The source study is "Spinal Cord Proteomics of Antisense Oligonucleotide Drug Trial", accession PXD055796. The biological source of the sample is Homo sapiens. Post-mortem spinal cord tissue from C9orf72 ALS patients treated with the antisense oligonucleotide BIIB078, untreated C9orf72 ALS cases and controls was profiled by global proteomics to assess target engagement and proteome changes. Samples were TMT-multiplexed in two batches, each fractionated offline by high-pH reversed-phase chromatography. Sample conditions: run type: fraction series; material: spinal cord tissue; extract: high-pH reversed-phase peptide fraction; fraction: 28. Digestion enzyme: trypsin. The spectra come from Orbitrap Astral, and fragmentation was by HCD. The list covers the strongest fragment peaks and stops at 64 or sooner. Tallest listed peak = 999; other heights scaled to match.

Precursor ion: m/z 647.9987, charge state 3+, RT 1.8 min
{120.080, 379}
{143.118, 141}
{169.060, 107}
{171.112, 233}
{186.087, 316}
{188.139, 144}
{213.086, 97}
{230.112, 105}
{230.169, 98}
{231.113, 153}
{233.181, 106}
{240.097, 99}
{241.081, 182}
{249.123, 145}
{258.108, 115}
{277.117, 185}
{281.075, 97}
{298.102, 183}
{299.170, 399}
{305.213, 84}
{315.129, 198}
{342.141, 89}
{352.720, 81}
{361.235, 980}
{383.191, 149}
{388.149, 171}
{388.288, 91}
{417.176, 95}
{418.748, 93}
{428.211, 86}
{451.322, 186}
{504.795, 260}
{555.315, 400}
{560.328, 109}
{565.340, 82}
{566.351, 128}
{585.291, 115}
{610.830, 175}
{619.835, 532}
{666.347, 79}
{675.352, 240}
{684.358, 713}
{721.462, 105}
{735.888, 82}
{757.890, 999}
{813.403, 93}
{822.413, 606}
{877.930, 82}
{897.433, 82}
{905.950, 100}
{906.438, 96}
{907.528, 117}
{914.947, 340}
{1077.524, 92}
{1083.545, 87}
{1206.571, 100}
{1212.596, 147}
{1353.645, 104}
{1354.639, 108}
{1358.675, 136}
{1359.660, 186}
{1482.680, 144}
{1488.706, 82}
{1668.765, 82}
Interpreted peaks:
757.890 → y10++
361.235 → y3++
684.358 → y9++
822.413 → y11++
619.835 → y8++
555.315 → y7++
299.170 → b3
120.080 → immonium F
914.947 → y13++
186.087 → internal-GQ
504.795 → y6++
675.352 → y9-H2O++
171.112 → b2
315.129 → internal-GQE
451.322 → y1
277.117 → internal-EF
610.830 → y8-H2O++
249.123 → internal-EF-CO
143.118 → a2
907.528 → y5
258.108 → internal-QE
230.112 → internal-QE-CO
721.462 → y3
905.950 → y13-H2O++
240.097 → internal-QE-H2O
906.438 → y13-NH3++
418.748 → y4++
813.403 → y11-H2O++
428.211 → b4
305.213 → cleaved tag
877.930 → y12-NH3++
352.720 → y3-NH3++
Peptide candidates:
1) LGQEFEETTADNRK[TMTpro] [very strong, 99%]
PTMs: a TMTpro tag on K14; Chemical formula: C76[13C]7H133N21[15N]2O30; Calculated monoisotopic mass: 1940.9764 Da; Error: -1.1 ppm; Matched intensity: 70%; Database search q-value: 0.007; Protein: Myelin P2 protein (PMP2, P02689)